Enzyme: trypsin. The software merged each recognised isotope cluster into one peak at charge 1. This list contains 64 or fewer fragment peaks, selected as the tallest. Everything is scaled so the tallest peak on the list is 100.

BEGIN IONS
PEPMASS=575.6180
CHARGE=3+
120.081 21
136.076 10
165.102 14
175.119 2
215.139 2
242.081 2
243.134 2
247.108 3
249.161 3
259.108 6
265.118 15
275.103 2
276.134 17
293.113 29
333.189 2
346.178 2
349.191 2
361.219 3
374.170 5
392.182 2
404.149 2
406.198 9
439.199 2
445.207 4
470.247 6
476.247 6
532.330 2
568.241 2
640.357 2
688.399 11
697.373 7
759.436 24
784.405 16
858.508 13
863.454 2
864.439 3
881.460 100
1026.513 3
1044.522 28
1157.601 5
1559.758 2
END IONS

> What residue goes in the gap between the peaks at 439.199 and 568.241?
Gap 129.042: glutamate (E), residue mass 129.043.

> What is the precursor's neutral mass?
Evaluating 3 × (m/z − 1.00728) gives 1723.832 Da.

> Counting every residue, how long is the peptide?
Residue count: 15.

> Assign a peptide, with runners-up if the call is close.
FQYEIYPSGGIHASR
P(correct): 0.99

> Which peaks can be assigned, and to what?
- y9+, 881.460
- internal-YE, 293.113
- y10+, 1044.522
- imm. F, 120.081
- b2+, 276.134
- y8+, 784.405
- internal-YE-CO, 265.118
- imm. Y, 136.076
- internal-YEI, 406.198
- y7+, 697.373
- y4+, 470.247
- b2-NH3+, 259.108
- y11+, 1157.601
- y10-H2O+, 1026.513
- y9-NH3+, 864.439
- y14-H2O+, 1559.758
- internal-EI, 243.134
- internal-YE-H2O, 275.103
- y1+, 175.119
- y9-H2O+, 863.454
- internal-EI-CO, 215.139
- y3+, 333.189
- y6+, 640.357
- b3+, 439.199
- b4+, 568.241
- y7++, 349.191

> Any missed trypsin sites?
No site was missed.

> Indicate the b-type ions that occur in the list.
b2, b3 and b4.